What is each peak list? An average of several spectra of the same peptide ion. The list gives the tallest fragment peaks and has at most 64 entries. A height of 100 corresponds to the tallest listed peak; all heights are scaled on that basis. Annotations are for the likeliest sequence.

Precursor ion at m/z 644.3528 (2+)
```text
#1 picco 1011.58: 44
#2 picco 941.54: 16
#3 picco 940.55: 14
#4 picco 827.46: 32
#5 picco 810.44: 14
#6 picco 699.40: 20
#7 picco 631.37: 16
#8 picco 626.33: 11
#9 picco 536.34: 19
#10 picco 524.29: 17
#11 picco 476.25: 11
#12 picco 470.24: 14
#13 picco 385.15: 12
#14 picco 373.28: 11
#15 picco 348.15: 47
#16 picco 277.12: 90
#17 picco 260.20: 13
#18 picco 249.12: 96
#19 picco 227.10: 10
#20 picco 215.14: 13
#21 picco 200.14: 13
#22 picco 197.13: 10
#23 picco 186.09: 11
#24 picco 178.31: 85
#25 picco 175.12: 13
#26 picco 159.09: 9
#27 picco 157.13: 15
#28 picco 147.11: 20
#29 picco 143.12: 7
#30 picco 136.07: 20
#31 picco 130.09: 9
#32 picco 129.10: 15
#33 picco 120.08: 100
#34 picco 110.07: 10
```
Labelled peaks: 147.11: y1; 260.20: y2; 373.28: y3; 536.34: y4; 699.40: y5; 827.46: y6; 940.55: y7; 1011.58: y8; 277.12: b2; 348.15: b3; 129.10: y1-H2O; 130.09: y1-NH3; 810.44: y6-NH3; 249.12: a2; 476.25: AIQY internal; 120.08: Imm-F; 136.07: Imm-Y; 941.54: y7 iso1
Ranking: {"FEAIQYYLLK": "99%"}
Chemical formula: C64H94N12O16 | Theoretical neutral mass: 1286.6911 Da | Intensity explained: 69% | Protein match: Ribonucleoside-diphosphate reductase 1 subunit alpha (nrdA, P00452) | Taxon: Escherichia coli | Order not fixed by the main ion series: F1-E2

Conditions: Organism(s): Escherichia coli. Ion dissociation was performed by HCD.